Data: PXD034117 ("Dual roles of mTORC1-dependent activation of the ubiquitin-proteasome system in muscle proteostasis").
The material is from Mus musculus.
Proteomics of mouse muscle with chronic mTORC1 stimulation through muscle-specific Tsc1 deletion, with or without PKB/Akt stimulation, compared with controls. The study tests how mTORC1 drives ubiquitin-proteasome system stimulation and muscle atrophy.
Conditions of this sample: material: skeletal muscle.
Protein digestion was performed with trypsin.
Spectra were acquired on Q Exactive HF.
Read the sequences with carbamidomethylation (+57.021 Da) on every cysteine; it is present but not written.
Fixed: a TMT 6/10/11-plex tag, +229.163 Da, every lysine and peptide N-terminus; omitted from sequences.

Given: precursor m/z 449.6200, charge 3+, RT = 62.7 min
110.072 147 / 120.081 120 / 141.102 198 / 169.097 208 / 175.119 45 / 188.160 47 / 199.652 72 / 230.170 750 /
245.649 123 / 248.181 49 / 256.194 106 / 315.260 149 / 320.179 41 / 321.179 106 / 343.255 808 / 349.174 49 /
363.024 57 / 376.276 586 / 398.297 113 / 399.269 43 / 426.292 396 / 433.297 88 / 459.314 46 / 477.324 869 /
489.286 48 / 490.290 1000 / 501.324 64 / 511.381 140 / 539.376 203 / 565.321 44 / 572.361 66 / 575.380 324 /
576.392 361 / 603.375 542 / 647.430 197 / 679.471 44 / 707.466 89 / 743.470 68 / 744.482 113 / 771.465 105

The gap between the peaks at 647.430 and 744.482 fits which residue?
The gap is 97.052, which matches proline (P), residue mass 97.053.

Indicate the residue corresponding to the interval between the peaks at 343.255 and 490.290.
The distance between the peaks is 147.035, which fits the residue mass of methionine (M) with oxidation, 147.035.

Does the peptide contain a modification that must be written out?
Yes, this peptide has oxidation on M2.

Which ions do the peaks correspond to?
141.102 internal PA-CO; 169.097 internal PA; 230.170 tag ion; 315.260 a1; 343.255 b1; 376.276 y1; 426.292 b2-CH4SO; 459.314 y2-H2O; 477.324 y2; 490.290 b2; 539.376 b3-CH4SO; 575.380 a3; 576.392 y3; 603.375 b3; 647.430 y4; 707.466 b5-CH4SO; 743.470 a5; 744.482 y5; 771.465 b5

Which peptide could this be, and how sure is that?
LM(ox)IPAVTK (prob. 0.90)

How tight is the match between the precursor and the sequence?
The expected m/z is 449.6209, making the error -2.0 ppm.

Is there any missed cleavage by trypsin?
Missed cleavages: none.